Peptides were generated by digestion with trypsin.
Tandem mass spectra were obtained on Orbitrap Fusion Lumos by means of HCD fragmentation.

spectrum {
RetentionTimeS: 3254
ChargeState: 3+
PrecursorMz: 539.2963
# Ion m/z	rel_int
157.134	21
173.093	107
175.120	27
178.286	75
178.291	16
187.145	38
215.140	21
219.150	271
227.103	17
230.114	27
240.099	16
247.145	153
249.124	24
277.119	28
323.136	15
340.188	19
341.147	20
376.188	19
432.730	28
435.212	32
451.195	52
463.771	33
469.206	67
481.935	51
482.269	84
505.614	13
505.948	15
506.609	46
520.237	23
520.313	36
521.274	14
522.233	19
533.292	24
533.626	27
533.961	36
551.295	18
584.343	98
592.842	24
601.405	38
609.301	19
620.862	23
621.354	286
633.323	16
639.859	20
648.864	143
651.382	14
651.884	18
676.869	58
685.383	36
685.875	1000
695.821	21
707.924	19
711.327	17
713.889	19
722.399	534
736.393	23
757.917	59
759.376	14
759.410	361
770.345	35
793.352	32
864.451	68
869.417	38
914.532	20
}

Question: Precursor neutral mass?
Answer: 1614.867 Da, which is the difference m/z − 1.00728 multiplied by 3.

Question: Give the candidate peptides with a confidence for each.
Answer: TAFEQLFIRPHTR
ID confidence: very high
Other possibilities: nothing close

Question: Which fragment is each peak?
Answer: 173.093 b(2), 175.120 y(1), 463.771 y(7)(2+), 481.935 y(11)(3+), 482.269 y(11)(3+) M+1, 505.614 y(12)(3+), 505.948 y(12)(3+) M+1, 520.313 y(8)(2+), 533.292 p-H2O(3+), 533.626 p-NH3(3+), 533.961 p-NH3(3+) M+1, 584.343 y(9)(2+), 639.859 y(10)-H2O(2+), 648.864 y(10)(2+), 713.889 y(11)-NH3(2+), 722.399 y(11)(2+), 757.917 y(12)(2+)